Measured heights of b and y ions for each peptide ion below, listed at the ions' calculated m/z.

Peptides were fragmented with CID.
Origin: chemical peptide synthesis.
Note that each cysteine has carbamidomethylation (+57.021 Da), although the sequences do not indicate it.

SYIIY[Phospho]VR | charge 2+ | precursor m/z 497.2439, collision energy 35
251.103 52 b2
274.187 4 y2
364.187 48 b3
372.196 45 y5²⁺
453.728 2 y6²⁺
477.271 20 b4
517.217 37 y3
630.301 94 y4
720.300 3 b5
743.385 100 y5
819.369 1 b6

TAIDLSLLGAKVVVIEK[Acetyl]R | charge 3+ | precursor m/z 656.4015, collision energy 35
286.176 3 b3
294.179 4 y4²⁺
343.713 9 y5²⁺
345.224 6 y2
393.248 11 y6²⁺
401.203 3 b4
442.782 2 y7²⁺
474.267 23 y3
506.829 3 y8²⁺
514.287 6 b5
542.324 33 b11²⁺
570.859 22 y10²⁺
587.351 46 y4
591.858 36 b12²⁺
601.319 3 b6
627.401 14 y11²⁺
641.392 30 b13²⁺
683.943 7 y12²⁺
686.420 58 y5
690.927 16 b14²⁺
714.403 3 b7
727.459 18 y13²⁺
747.469 12 b15²⁺
784.001 12 y14²⁺
785.488 48 y6
811.990 5 b16²⁺
827.487 8 b8
841.514 48 y15²⁺
884.509 12 b9
897.043 5 b17²⁺
898.056 100 y16²⁺
933.575 2 y17²⁺
955.546 10 b10
1083.688 10 y9
1182.709 21 b12
1281.778 9 b13
1380.846 3 b14

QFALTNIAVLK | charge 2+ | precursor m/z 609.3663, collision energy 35
260.197 15 y2
276.134 8 b2
329.218 4 y6²⁺
347.171 10 b3
359.265 10 y3
430.302 15 y4
436.284 2 y8²⁺
460.255 6 b4
471.803 4 y9²⁺
543.386 12 y5
545.337 19 y10²⁺
561.303 6 b5
657.429 33 y6
675.346 2 b6
758.477 100 y7
788.430 4 b7
859.467 4 b8
871.561 23 y8
942.598 46 y9
958.536 4 b9
1071.620 6 b10
1089.667 4 y10

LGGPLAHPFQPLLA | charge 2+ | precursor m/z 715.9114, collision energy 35
413.276 11 y4
509.308 2 b6
541.334 2 y5
558.303 8 b11²⁺
602.348 6 y11²⁺
614.846 68 b12²⁺
630.859 3 y12²⁺
646.367 5 b7
659.369 2 y13²⁺
671.388 100 b13²⁺
688.403 5 y6
785.456 5 y7
890.488 2 b9
922.515 4 y8
993.552 1 y9
1018.547 24 b10
1115.600 1 b11
1228.684 5 b12

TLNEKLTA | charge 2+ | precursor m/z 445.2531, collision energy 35
191.103 6 y2
215.139 33 b2
329.182 2 b3
338.187 6 y6²⁺
394.729 3 y7²⁺
400.729 20 b7²⁺
432.282 5 y4
458.225 3 b4
561.324 8 y5
586.320 4 b5
675.367 100 y6
699.404 9 b6
800.451 8 b7